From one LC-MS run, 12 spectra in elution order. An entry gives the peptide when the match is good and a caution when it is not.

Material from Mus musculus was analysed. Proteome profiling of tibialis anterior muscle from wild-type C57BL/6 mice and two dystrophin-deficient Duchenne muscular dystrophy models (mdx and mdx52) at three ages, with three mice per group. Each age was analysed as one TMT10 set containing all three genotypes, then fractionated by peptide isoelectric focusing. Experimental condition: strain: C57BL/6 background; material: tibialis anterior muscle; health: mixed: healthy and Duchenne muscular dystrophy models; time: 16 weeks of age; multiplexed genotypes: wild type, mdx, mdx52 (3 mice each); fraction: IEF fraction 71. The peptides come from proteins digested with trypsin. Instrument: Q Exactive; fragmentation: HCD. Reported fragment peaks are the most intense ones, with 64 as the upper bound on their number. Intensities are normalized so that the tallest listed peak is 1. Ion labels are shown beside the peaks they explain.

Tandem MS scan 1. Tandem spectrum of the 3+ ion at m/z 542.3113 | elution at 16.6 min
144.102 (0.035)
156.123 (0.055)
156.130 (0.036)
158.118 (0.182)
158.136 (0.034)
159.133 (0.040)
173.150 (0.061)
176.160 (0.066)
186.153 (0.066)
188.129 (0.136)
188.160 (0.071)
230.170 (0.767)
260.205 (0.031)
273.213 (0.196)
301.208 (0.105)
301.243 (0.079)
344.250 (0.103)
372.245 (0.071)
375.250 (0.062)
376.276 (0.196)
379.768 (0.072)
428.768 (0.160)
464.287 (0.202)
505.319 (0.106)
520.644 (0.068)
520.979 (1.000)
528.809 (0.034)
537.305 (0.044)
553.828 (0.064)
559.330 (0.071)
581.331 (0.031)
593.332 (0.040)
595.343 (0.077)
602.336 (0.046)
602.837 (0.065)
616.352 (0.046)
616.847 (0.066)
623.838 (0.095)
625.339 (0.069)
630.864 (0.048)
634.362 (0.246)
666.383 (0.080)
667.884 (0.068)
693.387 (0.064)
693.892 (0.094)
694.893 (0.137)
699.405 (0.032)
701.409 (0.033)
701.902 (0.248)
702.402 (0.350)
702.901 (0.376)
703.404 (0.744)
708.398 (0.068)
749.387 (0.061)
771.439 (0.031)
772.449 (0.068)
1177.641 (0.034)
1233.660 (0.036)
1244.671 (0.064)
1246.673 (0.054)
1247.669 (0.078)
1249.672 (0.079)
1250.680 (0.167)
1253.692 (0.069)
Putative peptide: not identified

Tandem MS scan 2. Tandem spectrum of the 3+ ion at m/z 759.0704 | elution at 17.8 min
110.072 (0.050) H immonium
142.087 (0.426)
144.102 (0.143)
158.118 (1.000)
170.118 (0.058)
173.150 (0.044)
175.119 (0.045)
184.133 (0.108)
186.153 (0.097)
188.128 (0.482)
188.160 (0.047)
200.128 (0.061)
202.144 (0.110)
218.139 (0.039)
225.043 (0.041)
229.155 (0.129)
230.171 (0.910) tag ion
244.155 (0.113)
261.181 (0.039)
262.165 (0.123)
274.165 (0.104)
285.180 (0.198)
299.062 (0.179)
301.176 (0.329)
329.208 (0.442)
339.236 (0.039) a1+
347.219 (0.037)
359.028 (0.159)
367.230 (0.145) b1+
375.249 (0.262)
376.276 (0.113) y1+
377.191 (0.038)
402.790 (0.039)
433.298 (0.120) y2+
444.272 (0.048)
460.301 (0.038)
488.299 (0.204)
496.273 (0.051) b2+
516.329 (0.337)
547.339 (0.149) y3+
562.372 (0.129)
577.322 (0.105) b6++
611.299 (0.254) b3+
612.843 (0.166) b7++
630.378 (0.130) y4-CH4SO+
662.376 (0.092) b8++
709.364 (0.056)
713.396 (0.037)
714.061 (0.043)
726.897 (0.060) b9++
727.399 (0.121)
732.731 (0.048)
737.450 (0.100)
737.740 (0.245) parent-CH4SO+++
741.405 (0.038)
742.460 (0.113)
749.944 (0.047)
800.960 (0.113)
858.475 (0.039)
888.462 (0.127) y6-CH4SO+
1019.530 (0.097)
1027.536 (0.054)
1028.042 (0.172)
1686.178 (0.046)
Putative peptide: [TMT6plex]-HEDANK[TMT6plex]AVEEM[Oxidation]NGK[TMT6plex], 0.90
Matched intensity: 29% | Residues the ladder does not order: A4-K6, E10-M11

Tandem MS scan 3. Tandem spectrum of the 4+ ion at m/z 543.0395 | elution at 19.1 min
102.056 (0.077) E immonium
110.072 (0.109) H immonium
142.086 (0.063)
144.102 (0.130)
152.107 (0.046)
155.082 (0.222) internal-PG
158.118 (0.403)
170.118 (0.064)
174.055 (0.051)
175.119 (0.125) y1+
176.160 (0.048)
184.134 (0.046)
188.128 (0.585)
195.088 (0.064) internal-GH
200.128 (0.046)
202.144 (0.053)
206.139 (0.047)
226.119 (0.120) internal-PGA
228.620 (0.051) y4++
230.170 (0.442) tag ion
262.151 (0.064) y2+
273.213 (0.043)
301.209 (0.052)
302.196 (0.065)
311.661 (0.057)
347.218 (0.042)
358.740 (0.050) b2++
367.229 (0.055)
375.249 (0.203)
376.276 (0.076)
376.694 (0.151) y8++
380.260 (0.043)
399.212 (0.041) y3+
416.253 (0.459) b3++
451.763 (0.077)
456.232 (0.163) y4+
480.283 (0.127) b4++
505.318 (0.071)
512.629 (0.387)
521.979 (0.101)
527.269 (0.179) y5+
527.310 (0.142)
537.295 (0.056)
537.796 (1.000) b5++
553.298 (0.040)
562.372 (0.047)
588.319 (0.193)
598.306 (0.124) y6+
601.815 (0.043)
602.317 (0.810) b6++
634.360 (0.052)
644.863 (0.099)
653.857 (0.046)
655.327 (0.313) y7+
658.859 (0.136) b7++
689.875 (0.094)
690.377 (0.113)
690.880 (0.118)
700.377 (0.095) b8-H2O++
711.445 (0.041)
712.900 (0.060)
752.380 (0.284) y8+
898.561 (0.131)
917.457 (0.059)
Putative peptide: [TMT6plex]-EK[TMT6plex]DQDELTPGAAGHSR, 0.99
Matched intensity: 55% | Residues the ladder does not order: E1-K2

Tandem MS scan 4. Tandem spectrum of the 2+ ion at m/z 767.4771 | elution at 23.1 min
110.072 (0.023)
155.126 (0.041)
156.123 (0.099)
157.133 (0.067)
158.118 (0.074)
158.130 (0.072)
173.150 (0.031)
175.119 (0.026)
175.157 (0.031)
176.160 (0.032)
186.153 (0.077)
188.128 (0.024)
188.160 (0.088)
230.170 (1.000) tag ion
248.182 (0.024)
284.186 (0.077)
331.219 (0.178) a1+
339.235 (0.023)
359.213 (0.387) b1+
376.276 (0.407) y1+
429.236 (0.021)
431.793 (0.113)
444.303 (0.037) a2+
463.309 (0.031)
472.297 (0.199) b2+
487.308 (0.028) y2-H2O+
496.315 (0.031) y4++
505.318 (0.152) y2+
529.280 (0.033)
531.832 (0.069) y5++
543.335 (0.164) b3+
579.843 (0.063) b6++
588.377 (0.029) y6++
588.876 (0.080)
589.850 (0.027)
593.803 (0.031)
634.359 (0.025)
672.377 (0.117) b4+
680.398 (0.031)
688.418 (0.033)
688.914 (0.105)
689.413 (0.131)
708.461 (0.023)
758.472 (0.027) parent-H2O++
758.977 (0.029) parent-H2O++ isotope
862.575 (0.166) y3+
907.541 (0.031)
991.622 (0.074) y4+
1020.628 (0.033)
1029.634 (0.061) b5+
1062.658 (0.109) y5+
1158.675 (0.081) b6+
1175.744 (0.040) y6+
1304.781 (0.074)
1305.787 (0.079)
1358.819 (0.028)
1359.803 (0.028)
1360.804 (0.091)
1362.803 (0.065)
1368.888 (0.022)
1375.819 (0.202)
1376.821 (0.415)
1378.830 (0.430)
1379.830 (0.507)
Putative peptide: [TMT6plex]-ELAEK[TMT6plex]EK[TMT6plex], 0.50; alternatively [TMT6plex]-EIAEK[TMT6plex]EK[TMT6plex], 0.50

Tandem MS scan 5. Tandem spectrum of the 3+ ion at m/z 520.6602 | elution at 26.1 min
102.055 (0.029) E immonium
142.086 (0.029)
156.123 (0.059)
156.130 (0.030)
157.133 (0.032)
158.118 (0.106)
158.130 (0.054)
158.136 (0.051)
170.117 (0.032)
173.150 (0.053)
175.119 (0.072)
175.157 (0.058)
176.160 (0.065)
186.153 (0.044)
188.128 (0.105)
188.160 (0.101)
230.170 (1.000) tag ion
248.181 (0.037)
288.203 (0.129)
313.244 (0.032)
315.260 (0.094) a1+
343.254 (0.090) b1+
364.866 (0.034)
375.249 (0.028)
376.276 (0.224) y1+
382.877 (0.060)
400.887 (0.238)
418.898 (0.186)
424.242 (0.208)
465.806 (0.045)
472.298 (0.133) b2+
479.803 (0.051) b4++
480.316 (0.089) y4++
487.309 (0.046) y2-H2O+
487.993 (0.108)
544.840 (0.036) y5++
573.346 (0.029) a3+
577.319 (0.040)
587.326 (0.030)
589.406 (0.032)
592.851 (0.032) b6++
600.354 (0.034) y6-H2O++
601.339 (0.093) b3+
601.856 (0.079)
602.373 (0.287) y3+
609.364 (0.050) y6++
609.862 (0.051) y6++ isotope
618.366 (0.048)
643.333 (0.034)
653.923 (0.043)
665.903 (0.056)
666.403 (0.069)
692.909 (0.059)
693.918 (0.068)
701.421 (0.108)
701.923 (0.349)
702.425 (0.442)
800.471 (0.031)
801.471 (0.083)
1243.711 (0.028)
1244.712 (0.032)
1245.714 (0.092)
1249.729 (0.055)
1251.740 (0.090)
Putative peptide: [TMT6plex]-LEEK[TMT6plex]PEK[TMT6plex], 0.80

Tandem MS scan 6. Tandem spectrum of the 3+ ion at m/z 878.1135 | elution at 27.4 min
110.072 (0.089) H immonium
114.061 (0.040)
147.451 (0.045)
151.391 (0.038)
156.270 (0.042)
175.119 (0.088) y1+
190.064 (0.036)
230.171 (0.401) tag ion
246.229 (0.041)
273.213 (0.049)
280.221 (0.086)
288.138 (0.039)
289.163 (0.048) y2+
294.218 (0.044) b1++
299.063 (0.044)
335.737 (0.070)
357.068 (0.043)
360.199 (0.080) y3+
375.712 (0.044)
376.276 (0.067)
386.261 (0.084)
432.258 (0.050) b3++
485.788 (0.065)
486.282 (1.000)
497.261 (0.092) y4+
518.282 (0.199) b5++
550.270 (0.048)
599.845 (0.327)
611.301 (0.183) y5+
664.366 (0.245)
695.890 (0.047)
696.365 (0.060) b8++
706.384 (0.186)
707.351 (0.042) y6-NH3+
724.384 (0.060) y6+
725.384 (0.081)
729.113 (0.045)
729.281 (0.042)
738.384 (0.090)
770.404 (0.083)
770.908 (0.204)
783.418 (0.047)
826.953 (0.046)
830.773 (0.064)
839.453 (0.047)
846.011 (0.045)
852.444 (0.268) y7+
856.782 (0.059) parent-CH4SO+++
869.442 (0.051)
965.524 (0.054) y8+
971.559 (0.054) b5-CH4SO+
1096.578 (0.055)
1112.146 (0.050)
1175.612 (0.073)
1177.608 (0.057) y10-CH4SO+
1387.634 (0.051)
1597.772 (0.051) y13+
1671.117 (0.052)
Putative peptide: [TMT6plex]-K[TMT6plex]M[Oxidation]EGDLNEM[Oxidation]EIQLNHANR, 0.99
Matched intensity: 34% | Residues the ladder does not order: M2-E3, G4-D5, L6-E8, M9-E10

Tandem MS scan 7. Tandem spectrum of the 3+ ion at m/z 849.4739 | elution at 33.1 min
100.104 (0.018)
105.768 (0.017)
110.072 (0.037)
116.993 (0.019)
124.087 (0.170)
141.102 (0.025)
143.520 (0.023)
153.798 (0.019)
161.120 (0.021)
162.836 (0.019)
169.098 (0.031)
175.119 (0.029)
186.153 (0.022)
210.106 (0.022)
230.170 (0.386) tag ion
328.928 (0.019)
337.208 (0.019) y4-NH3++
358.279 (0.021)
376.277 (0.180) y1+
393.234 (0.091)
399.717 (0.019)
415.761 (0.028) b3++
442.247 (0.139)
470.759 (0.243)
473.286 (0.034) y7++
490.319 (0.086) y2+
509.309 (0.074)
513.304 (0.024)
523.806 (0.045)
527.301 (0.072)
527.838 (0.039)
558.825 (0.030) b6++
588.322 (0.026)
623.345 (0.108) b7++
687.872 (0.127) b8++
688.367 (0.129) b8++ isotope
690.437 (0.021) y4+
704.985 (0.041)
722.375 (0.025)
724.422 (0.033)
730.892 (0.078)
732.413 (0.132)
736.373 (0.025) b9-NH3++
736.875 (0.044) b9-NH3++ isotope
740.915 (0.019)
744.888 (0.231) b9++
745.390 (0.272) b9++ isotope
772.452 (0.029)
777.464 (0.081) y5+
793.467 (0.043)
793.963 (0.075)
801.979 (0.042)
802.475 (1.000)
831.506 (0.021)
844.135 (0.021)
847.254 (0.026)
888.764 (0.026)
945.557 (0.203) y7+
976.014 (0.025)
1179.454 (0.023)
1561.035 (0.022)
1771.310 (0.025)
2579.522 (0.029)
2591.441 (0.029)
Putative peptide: [TMT6plex]-NK[TMT6plex]EQSAEENIPASSLNK[TMT6plex], 0.99
Matched intensity: 40% | Residues the ladder does not order: N1-E3, Q4-A6, P11-A12, S14-L15

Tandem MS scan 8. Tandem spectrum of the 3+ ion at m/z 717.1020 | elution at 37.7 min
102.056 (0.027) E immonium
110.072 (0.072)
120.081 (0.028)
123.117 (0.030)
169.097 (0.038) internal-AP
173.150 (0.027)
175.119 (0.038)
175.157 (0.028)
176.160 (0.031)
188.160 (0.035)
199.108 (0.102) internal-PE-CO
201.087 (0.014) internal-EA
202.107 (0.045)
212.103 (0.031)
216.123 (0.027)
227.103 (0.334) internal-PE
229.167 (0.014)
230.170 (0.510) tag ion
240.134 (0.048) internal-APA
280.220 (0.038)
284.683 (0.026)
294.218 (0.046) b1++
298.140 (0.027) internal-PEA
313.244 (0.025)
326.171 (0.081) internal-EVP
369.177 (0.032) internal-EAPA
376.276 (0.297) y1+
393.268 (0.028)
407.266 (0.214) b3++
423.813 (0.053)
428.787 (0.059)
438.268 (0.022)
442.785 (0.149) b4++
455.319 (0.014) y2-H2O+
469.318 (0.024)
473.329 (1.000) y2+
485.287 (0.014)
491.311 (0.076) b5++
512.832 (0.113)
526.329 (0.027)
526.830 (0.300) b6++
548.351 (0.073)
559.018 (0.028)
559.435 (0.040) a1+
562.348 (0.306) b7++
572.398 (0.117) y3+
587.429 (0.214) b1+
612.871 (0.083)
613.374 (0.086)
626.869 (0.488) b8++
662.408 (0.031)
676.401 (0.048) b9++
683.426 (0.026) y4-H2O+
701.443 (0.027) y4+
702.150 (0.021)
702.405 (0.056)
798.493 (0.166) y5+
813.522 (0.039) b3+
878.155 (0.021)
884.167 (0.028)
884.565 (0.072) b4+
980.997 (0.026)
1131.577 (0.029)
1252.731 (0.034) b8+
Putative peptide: [TMT6plex]-K[TMT6plex]PEAPAAEVPEVPK[TMT6plex], 0.99
Matched intensity: 79% | Residues the ladder does not order: P2-E3

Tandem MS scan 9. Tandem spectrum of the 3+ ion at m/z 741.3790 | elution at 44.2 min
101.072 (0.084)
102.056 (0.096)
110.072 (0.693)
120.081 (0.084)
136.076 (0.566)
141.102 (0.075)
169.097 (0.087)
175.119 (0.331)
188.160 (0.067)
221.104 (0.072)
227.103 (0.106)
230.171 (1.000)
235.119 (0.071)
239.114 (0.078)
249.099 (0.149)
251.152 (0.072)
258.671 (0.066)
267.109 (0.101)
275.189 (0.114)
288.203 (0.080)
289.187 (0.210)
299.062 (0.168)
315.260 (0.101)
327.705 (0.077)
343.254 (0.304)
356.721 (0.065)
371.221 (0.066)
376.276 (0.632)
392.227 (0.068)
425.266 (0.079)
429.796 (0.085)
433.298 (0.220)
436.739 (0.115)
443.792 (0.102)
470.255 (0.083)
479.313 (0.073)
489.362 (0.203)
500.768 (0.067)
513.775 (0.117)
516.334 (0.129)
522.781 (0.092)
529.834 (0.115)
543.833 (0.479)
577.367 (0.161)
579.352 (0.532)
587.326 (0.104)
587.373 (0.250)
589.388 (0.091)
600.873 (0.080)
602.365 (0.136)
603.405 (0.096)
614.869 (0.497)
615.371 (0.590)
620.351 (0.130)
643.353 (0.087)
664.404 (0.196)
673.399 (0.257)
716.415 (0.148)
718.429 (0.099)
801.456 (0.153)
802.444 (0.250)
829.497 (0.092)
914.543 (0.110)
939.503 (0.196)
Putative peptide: none found

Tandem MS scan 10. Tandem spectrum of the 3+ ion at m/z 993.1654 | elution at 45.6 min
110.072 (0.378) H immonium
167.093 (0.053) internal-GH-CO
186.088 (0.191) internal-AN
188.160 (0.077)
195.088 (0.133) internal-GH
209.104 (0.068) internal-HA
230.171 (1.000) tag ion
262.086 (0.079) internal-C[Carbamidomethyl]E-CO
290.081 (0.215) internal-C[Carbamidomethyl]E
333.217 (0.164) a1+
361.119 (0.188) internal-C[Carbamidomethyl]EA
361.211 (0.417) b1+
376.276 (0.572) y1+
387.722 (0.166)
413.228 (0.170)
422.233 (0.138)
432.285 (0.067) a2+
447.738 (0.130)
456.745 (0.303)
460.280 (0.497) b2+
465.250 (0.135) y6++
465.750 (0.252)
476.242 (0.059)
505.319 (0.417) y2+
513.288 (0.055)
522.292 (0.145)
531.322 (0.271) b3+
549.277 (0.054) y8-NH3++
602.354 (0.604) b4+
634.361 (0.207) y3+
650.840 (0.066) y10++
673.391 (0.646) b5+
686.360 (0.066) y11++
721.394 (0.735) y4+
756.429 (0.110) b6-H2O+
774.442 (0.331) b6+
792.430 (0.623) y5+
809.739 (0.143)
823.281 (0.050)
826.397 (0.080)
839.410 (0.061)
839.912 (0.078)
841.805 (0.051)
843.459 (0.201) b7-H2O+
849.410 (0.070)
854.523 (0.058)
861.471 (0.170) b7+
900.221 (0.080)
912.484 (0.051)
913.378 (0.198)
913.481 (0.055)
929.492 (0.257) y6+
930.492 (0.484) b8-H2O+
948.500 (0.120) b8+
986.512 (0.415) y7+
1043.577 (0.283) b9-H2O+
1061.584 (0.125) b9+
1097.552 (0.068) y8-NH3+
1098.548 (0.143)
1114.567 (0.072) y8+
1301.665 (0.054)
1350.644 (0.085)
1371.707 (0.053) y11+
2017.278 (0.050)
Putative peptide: [TMT6plex]-MVAAATSSLC[Carbamidomethyl]EAANASVQGHASEEK[TMT6plex], 0.99
Matched intensity: 79% | Residues the ladder does not order: C10-N14, S16-V17

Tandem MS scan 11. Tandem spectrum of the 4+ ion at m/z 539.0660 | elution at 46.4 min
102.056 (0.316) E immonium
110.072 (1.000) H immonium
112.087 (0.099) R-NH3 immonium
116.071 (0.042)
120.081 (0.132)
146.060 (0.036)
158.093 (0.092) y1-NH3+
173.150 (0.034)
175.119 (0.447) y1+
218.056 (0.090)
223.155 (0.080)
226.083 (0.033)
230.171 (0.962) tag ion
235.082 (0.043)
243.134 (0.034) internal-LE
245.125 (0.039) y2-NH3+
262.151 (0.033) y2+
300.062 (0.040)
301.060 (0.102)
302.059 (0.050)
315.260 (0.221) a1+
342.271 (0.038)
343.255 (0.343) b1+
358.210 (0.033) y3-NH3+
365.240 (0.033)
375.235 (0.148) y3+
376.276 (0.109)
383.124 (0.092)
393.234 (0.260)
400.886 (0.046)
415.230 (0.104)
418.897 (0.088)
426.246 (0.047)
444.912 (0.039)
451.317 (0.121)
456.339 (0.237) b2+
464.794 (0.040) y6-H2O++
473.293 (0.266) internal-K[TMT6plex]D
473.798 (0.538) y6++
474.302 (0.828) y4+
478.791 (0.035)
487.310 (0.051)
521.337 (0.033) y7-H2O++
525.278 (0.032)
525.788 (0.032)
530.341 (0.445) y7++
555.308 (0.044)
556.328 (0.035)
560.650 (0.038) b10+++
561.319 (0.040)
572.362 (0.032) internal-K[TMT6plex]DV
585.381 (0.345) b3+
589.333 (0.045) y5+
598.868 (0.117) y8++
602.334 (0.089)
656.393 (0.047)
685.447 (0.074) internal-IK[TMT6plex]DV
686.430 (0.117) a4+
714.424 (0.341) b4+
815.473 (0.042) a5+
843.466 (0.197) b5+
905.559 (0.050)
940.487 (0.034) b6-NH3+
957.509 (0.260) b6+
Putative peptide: [TMT6plex]-ILEEENHIK[TMT6plex]DVLSR, 0.99
Matched intensity: 79% | Residues the ladder does not order: none

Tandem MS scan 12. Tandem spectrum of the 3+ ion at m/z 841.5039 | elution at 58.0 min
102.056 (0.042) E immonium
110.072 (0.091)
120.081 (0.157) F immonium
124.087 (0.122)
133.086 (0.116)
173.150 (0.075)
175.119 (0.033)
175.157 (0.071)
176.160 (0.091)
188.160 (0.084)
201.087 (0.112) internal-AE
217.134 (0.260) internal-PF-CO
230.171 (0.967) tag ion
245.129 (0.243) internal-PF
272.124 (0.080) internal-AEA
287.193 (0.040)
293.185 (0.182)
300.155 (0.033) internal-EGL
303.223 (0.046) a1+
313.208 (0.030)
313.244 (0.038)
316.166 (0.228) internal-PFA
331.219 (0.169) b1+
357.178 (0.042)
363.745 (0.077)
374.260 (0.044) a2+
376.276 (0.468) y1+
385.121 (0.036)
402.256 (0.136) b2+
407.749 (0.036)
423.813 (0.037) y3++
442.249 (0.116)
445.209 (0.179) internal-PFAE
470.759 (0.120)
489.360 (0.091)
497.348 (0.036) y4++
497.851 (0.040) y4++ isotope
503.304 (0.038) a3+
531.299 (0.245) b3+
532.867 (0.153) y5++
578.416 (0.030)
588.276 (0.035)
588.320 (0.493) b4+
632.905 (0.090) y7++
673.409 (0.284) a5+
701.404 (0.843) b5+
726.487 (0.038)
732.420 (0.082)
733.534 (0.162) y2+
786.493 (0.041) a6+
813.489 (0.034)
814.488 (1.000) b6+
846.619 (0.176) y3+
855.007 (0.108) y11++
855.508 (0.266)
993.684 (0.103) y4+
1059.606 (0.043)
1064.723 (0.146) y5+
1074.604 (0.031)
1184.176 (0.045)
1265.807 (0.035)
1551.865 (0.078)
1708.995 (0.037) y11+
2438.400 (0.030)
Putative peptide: [TMT6plex]-TAEGLLPFAEAEAFLK[TMT6plex]K[TMT6plex], 0.99
Matched intensity: 76% | Residues the ladder does not order: P7-E10, A11-E12